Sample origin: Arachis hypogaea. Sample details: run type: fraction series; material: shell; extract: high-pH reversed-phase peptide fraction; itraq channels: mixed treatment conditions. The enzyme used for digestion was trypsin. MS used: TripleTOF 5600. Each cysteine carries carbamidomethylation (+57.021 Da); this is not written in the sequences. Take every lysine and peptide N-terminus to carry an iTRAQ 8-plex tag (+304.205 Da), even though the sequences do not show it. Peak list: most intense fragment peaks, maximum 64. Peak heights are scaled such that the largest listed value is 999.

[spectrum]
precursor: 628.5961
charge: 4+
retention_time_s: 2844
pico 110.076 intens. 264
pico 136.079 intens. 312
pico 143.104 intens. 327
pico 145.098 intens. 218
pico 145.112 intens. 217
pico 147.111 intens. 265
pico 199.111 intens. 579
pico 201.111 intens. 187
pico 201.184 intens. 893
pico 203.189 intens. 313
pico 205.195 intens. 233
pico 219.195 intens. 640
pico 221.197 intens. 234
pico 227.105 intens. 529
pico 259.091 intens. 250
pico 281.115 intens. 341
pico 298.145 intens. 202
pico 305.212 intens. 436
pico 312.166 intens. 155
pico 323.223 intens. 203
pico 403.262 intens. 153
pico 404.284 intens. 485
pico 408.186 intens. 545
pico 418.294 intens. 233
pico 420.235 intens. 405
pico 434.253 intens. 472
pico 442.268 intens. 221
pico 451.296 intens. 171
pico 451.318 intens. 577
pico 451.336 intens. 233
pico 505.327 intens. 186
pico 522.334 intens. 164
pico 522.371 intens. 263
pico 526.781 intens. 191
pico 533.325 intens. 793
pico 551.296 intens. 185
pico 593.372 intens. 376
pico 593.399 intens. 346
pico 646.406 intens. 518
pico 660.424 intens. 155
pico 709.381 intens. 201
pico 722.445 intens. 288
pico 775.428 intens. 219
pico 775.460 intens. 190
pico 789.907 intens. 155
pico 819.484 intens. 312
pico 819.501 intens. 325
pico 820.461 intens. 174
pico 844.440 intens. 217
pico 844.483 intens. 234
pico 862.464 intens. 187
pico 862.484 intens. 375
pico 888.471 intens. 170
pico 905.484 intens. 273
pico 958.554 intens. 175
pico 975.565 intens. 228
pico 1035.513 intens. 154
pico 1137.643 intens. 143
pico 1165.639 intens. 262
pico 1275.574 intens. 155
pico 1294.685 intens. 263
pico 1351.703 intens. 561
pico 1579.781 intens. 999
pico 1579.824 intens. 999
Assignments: 1579.824 is b11+ | 451.318 is y1+ | 1351.703 is b9+ | 434.253 is b1+ | 305.212 is whole tag | 593.399 is y3+ | 819.484 is y5+ | 722.445 is y4+ | 905.484 is b5+ | 1294.685 is b8+ | 1165.639 is b7+ | 526.781 is b6++ | 505.327 is y2-NH3+ | 888.471 is b5-NH3+ | 1137.643 is a7+
Call: ESIRDFIEGLDIPEAAK (confident)
PTMs: only the fixed ones; Precursor mass error: -11.5 ppm; Matched intensity: 26%; Cleavages seen: 11 of 16; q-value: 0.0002; Residues whose order the peaks leave open: S2-D5, L10-D11